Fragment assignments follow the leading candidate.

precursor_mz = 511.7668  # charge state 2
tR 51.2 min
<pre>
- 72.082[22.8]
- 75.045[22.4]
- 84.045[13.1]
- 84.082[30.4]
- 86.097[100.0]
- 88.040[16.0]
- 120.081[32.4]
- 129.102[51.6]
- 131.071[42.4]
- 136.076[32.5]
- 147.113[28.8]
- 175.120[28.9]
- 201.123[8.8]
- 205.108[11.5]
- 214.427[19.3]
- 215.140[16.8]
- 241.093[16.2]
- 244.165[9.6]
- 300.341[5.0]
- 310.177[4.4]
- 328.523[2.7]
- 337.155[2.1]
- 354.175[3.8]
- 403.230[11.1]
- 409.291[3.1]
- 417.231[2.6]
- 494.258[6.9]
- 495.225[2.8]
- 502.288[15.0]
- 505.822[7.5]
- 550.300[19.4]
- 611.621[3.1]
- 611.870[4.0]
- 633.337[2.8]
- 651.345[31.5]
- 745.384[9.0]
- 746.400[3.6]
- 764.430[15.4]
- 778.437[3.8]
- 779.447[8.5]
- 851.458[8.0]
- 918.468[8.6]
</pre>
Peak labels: 86.097: immonium L/I, 88.040: immonium D, 120.081: immonium F, 175.120: y1, 241.093: b3-H2O, 354.175: b4-H2O, 403.230: y3, 417.231: y7-H2O++, 550.300: y4, 633.337: y5-H2O, 651.345: y5, 764.430: y6, 851.458: y7
Possible sequences:
1. NGSLTFLDR [99%]
Precursor mass error: -0.2 ppm; Explained intensity: 42%; Bond coverage: 6 of 8

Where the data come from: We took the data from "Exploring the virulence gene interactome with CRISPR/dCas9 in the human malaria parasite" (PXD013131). The sample derives from Plasmodium falciparum 3D7. Experimental condition: strain: 3D7. Protease: trypsin. For these measurements the instrument was Q Exactive HF-X and fragmentation was done by HCD.